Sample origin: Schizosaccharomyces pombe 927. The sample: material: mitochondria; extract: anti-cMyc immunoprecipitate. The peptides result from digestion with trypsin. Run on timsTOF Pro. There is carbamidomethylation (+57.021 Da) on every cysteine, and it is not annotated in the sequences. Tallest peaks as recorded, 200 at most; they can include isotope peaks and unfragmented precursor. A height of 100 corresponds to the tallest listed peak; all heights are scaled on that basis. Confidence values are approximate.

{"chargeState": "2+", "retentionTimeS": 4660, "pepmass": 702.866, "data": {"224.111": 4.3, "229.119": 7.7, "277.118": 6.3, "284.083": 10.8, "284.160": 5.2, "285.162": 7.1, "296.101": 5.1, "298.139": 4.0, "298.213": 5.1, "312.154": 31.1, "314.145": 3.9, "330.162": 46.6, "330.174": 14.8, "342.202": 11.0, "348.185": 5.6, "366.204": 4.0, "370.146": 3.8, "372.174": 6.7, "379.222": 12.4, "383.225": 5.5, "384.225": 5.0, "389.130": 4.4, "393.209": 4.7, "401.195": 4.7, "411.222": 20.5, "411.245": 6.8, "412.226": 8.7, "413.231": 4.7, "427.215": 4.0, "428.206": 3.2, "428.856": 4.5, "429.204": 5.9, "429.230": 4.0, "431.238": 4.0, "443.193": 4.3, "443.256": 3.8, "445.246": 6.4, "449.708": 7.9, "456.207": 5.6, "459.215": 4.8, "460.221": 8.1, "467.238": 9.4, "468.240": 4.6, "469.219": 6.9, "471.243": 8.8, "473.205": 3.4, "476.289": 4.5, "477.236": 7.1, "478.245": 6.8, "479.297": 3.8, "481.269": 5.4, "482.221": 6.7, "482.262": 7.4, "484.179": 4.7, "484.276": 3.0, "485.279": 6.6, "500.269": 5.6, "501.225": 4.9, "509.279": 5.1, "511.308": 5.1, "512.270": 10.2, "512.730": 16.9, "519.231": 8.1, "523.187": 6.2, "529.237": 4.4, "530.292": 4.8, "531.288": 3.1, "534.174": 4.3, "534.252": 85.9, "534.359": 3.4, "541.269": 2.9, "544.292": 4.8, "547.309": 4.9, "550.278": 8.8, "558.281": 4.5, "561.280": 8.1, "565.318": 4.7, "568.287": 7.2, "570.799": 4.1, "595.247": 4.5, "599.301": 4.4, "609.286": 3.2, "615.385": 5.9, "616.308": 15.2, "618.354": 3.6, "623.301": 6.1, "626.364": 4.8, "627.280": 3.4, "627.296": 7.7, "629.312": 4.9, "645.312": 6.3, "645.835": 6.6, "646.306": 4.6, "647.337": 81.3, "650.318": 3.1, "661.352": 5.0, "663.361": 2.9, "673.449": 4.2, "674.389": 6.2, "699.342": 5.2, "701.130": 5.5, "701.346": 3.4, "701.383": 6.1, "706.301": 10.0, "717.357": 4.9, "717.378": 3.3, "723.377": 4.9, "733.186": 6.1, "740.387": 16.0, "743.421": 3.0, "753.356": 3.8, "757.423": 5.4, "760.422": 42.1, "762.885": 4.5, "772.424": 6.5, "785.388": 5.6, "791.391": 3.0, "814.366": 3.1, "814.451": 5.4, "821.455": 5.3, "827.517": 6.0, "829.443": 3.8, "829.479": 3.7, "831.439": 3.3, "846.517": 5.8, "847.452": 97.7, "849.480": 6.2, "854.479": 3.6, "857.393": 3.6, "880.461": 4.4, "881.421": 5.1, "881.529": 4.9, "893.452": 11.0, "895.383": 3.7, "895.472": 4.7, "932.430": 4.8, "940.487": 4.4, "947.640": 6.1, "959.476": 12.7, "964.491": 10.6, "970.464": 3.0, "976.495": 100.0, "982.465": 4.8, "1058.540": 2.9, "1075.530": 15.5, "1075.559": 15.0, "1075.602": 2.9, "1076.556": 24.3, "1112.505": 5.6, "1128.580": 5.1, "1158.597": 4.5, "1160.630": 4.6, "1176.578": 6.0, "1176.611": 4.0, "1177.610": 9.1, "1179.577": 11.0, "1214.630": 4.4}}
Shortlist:
1. DLTVESIIGESNK, 99%
PTMs: none
Matched intensity: 46%
Backbone bonds with an ion: 9 of 12
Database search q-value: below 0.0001
Source protein: Mitochondrial distribution and morphology protein 12 (mdm12, Q92377)
Precursor neutral mass: 1403.717 Da
Order taken from the database: D1-L2, S11-K13
Fragment assignments: b2 = 229.119, b3-H2O = 312.154, b3 = 330.162, y3-H2O = 330.174, y3 = 348.185, b4-H2O = 411.222, b4-H2O 13C = 412.226, b4-H2O 13C2 = 413.231, b4 = 429.230, y4-H2O = 459.215, y4 = 477.236, y5 = 534.252, b5 = 558.281, b6-H2O = 627.296, b6 = 645.312, y6 = 647.337, b7-H2O = 740.387, y7 = 760.422, y8-H2O = 829.443, y8 = 847.452, y9-NH3 = 959.476, y9 = 976.495, y10-NH3 = 1058.540, y10 = 1075.559, y11-H2O = 1158.597, y11 = 1176.611